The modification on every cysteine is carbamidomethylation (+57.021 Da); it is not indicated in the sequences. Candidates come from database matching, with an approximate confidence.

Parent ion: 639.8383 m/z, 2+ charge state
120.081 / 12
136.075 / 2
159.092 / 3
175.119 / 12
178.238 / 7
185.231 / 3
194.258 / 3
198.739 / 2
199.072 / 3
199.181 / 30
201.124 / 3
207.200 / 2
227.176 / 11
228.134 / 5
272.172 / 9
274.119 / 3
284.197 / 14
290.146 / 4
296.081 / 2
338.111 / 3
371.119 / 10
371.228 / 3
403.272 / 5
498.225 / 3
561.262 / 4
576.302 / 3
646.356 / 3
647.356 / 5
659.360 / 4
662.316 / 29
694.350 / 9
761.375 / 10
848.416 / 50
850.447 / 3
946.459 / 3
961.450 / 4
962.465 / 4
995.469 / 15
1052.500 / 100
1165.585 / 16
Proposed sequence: ILGFSVTAAEDR 0.99
Chemical formula: C56H91N15O19
Calculated mass: 1277.6616 Da
Matched intensity: 75%
Backbone bonds with an ion: 9 of 11
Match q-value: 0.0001
Residues whose order the peaks leave open: A8-E10
Peak annotations:
120.081 / 12 imm(F)
136.075 / 2 ?
159.092 / 3 ?
175.119 / 12 y1
178.238 / 7 ?
185.231 / 3 ?
194.258 / 3 ?
198.739 / 2 ?
199.072 / 3 ?
199.181 / 30 a2
201.124 / 3 internal-VT
207.200 / 2 ?
227.176 / 11 b2
228.134 / 5 ?
272.172 / 9 ?
274.119 / 3 ?
284.197 / 14 b3
290.146 / 4 y2
296.081 / 2 ?
338.111 / 3 ?
371.119 / 10 ?
371.228 / 3 ?
403.272 / 5 ?
498.225 / 3 ?
561.262 / 4 y5
576.302 / 3 ?
646.356 / 3 ?
647.356 / 5 ?
659.360 / 4 ?
662.316 / 29 y6
694.350 / 9 ?
761.375 / 10 y7
848.416 / 50 y8
850.447 / 3 ?
946.459 / 3 ?
961.450 / 4 ?
962.465 / 4 ?
995.469 / 15 y9
1052.500 / 100 y10
1165.585 / 16 y11

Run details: Species listed for the study: Spodoptera frugiperda and Trichoplusia ni. The sample: strain: High Five; material: cells; extract: tryptic peptides, high pH reversed-phase prefractionated; method: MaxQuant Andromeda peak list, HCD FTMS. Digestion of the proteins employed trypsin. Multiply charged fragments may be listed at their singly charged m/z, since the data were charge-deconvoluted.